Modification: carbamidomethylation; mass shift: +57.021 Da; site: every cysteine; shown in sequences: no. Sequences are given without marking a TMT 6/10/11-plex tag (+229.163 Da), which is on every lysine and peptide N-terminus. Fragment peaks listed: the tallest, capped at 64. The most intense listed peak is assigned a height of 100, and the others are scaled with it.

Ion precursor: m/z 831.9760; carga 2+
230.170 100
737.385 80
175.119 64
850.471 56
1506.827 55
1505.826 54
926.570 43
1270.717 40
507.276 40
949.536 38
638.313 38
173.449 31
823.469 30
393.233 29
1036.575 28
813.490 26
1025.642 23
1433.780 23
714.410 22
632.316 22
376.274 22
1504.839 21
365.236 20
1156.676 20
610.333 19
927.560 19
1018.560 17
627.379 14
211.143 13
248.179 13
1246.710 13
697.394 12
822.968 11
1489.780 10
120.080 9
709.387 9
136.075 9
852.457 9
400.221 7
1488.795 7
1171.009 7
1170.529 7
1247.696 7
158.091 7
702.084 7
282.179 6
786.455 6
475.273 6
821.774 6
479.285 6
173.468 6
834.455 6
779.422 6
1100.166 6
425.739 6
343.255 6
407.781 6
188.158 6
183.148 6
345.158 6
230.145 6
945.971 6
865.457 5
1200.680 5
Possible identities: {"YNMVIVSPILER": "high, 99%"}
PTMs: only the fixed ones
Precursor error: -0.2 ppm
Intensity explained: 67%
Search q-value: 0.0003
Observed mass: 1661.937 Da
Stretches of unproven order: P8-I9, L10-E11
Fragment assignments: 136.08 [Y immonium] | 158.09 [y(1)-NH3] | 175.12 [y(1)] | 183.15 [int. PI-CO] | 211.14 [int. PI] | 230.17 [whole tag] | 345.16 [int. NMV] | 365.24 [a(1)] | 393.23 [b(1)] | 400.22 [y(3)-NH3] | 479.29 [a(2)] | 507.28 [b(2)] | 610.33 [a(3)] | 627.38 [y(5)] | 638.31 [b(3)] | 697.39 [y(6)-NH3] | 709.39 [a(4)] | 714.41 [y(6)] | 737.39 [b(4)] | 813.49 [y(7)] | 822.97 [precursor-H2O++] | 823.47 [precursor-NH3++] | 850.47 [b(5)] | 926.57 [y(8)] | 949.54 [b(6)] | 1018.56 [b(7)-H2O] | 1025.64 [y(9)] | 1036.58 [b(7)] | 1156.68 [y(10)] | 1246.71 [b(9)] | 1270.72 [y(11)]

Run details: Organism: Arabidopsis thaliana. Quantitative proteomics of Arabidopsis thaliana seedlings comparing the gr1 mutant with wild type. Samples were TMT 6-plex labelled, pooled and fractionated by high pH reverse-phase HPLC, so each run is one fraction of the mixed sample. Sample details: material: seedling. Protein cleavage by trypsin. Acquisition: HCD on Q Exactive.